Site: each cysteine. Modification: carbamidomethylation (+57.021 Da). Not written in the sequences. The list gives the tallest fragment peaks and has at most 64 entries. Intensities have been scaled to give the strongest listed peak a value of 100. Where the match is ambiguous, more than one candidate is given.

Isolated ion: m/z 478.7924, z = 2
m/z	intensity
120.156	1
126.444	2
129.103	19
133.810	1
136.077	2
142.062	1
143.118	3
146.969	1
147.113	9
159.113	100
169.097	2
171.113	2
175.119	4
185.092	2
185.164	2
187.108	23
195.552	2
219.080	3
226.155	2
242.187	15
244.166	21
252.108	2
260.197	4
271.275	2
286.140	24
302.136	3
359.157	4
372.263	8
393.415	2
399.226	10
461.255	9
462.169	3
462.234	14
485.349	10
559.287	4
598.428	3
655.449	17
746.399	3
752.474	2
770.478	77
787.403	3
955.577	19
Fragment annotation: 159.113 -> a2, 770.478 -> y7, 286.140 -> internal DGI, 187.108 -> b2, 244.166 -> y2, 129.103 -> y1-H2O, 655.449 -> y6, 242.187 -> internal LK, 485.349 -> y4, 399.226 -> internal DGIL, 147.113 -> y1, 372.263 -> y3, 359.157 -> b4, 598.428 -> y5, 302.136 -> b3, 143.118 -> internal GI-CO, 226.155 -> y2-H2O, 752.474 -> y7-H2O, 171.113 -> internal GI, 169.097 -> b2-H2O
Possible sequences: {"SVDGILKPK": 0.99}
Mods: none; Elemental formula: C43H77N11O13; Error: +0.0 ppm; Explained intensity: 81%; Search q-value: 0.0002; Measured neutral mass: 955.570 Da; Residues the ladder does not order: S1-V2

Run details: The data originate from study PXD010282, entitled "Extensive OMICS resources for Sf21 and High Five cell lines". Organisms in this study: Spodoptera frugiperda and Trichoplusia ni. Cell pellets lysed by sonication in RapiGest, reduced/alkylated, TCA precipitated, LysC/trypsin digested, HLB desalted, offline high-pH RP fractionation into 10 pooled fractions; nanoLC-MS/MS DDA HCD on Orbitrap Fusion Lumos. Recorded for this sample: strain: High Five; material: cells; extract: tryptic peptides, high pH reversed-phase prefractionated; method: MaxQuant Andromeda peak list, HCD FTMS. For digestion, trypsin was used. These are deconvoluted peaks, so an ion of higher charge, the precursor included, can appear at its 1+ m/z.